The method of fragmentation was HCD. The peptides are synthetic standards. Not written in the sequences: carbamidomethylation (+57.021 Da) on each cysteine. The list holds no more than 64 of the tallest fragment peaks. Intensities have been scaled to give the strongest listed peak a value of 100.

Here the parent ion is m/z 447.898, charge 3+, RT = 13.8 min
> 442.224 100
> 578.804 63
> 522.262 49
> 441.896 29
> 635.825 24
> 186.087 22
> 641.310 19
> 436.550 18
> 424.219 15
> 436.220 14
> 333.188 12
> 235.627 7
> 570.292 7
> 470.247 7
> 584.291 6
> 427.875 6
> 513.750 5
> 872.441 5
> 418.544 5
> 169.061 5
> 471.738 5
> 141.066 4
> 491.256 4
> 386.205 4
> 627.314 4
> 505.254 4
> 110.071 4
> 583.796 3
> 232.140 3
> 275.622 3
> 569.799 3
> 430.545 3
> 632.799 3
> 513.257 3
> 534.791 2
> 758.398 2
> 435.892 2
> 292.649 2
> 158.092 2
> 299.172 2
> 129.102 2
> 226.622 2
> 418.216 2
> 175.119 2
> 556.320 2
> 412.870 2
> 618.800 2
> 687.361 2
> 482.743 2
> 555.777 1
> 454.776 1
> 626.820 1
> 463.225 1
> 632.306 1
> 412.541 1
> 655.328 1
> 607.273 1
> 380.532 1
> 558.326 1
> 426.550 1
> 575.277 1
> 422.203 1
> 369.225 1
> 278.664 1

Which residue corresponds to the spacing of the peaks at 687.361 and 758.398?
Gap: 71.037 | Match: alanine (A) | Residue mass: 71.037

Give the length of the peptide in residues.
Residues: 12.

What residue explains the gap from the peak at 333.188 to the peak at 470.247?
The spacing of 137.059 matches histidine (H), whose residue mass is 137.059.

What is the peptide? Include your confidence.
ANITRMANHTGR
Chance of being right: 99%

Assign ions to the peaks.
175.119 [y(1) +R]; 232.140 [y(2) +G]; 333.188 [y(3) +T]; 470.247 [y(4) +H]; 235.627 [y(4)++]; 584.291 [y(5) +N]; 292.649 [y(5)++]; 655.328 [y(6) +A]; 471.738 [y(8)++ +RM]; 522.262 [y(9)++ +T]; 578.804 [y(10)++ +I]; 386.205 [y(10)+++]; 635.825 [y(11)++ +N]; 424.219 [y(11)+++]; 186.087 [b(2) +AN]; 299.172 [b(3) +I]; 556.320 [b(5) +TR]; 278.664 [b(5)++]; 687.361 [b(6) +M]; 758.398 [b(7) +A]; 872.441 [b(8) +N]; 505.254 [b(9)++ +H]; 555.777 [b(10)++ +T]; 226.622 [y(4)-H2O++]; 463.225 [y(8)-NH3++]; 513.257 [y(9)-H2O++]; 513.750 [y(9)-NH3++]; 569.799 [y(10)-H2O++]; 570.292 [y(10)-NH3++]; 626.820 [y(11)-H2O++]; 627.314 [y(11)-NH3++]; 169.061 [b(2)-NH3]; 575.277 [b(11)-H2O++]; 158.092 [a(2)]; 441.896 [precursor-H2O+++]; 442.224 [precursor-NH3+++]; 110.071 [immonium H]